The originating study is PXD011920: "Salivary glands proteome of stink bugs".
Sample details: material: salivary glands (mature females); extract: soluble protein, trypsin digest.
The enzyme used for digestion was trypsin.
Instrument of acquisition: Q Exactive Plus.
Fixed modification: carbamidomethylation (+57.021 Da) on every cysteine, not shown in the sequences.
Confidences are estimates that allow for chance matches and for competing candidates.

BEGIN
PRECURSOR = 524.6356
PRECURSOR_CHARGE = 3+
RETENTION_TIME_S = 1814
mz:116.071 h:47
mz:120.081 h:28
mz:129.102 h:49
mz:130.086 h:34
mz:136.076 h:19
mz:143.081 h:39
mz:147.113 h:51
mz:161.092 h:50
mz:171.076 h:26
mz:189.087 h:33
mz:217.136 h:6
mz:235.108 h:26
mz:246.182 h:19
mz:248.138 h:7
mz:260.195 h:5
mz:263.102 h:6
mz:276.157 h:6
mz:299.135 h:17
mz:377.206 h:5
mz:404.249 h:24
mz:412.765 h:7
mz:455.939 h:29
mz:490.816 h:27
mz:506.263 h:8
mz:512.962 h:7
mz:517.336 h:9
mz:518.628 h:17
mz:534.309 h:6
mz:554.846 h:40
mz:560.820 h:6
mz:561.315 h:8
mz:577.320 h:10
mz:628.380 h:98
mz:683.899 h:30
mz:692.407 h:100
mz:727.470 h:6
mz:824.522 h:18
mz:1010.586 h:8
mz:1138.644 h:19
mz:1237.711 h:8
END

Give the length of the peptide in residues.
14 residues.

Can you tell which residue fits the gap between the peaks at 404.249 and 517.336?
Between the peaks lies a gap of 113.087, matching leucine or isoleucine (L/I), for which the residue mass is 113.084.

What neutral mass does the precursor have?
The m/z less the proton mass (1.00728), all multiplied by 3, is 1570.885 Da.

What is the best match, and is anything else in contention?
STQFQRPPLISAVK [99%]

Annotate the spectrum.
m/z 147.113: y1 +K
m/z 246.182: y2 +V
m/z 404.249: y4 +SA
m/z 517.336: y5 +I
m/z 727.470: y7 +PL
m/z 824.522: y8 +P
m/z 412.765: y8++
m/z 490.816: y9++ +R
m/z 554.846: y10++ +Q
m/z 628.380: y11++ +F
m/z 692.407: y12++ +Q
m/z 189.087: b2 +ST
m/z 129.102: y1-H2O
m/z 130.086: y1-NH3
m/z 683.899: y12-NH3++
m/z 171.076: b2-H2O
m/z 299.135: b3-H2O
m/z 161.092: a2
m/z 518.628: parent-H2O+++
m/z 120.081: imm. F